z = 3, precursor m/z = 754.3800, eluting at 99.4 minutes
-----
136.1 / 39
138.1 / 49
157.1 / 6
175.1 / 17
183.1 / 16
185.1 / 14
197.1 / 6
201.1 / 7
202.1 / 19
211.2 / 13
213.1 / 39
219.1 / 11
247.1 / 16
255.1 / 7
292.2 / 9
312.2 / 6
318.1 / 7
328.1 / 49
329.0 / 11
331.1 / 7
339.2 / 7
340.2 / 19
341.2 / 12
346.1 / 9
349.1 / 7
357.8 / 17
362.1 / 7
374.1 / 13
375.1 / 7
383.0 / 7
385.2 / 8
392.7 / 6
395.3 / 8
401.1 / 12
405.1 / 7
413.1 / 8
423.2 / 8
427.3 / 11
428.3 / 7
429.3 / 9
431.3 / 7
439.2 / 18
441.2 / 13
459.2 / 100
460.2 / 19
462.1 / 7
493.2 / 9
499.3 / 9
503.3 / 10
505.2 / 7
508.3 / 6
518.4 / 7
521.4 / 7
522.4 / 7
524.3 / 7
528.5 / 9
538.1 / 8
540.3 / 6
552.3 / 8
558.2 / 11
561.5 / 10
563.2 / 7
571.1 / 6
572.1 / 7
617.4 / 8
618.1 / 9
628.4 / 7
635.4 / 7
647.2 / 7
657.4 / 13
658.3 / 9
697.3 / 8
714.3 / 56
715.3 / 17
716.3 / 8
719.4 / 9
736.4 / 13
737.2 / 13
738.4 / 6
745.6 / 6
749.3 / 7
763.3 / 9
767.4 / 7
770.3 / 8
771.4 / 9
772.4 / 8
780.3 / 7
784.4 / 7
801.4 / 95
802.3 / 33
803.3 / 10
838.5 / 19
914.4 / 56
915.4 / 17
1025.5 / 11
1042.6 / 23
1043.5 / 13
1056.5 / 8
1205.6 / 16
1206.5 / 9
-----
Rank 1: AM[+15.9949]PIEVLTNAYQISPNEAQR (confidence 99%)
Chemical formula: C97H157N27O33S | Theoretical neutral mass: 2260.1158 Da | Bonds covered: 14 of 19 | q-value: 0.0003 | From protein: Cupin type-1 domain-containing protein (LOC101252924, A0A3Q7I4W4) | Neutral mass: 2260.118 Da
Fragment matches: [(175.1, "y1"), (374.1, "y3"), (503.3, "y4"), (617.4, "y5"), (714.3, "y6"), (357.8, "y6²⁺"), (801.4, "y7"), (914.4, "y8"), (1042.6, "y9"), (1205.6, "y10"), (219.1, "b2"), (429.3, "b4"), (558.2, "b5"), (657.4, "b6"), (770.3, "b7"), (1056.5, "b10"), (157.1, "y1-H2O"), (784.4, "y7-NH3"), (1025.5, "y9-NH3"), (201.1, "b2-H2O"), (540.3, "b5-H2O"), (401.1, "y7²⁺ or a4"), (136.1, "immonium Y"), (715.3, "y6 13C"), (802.3, "y7 13C"), (915.4, "y8 13C"), (1043.5, "y9 13C"), (1206.5, "y10 13C")]

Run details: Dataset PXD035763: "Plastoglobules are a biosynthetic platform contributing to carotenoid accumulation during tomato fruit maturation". The analysed material came from Solanum lycopersicum. Experimental condition: strain: Micro-Tom; material: fruit plastoglobules. The enzyme used for digestion was trypsin. These spectra were measured on Orbitrap Exploris 480. Fragment tolerance: 0.5 m/z.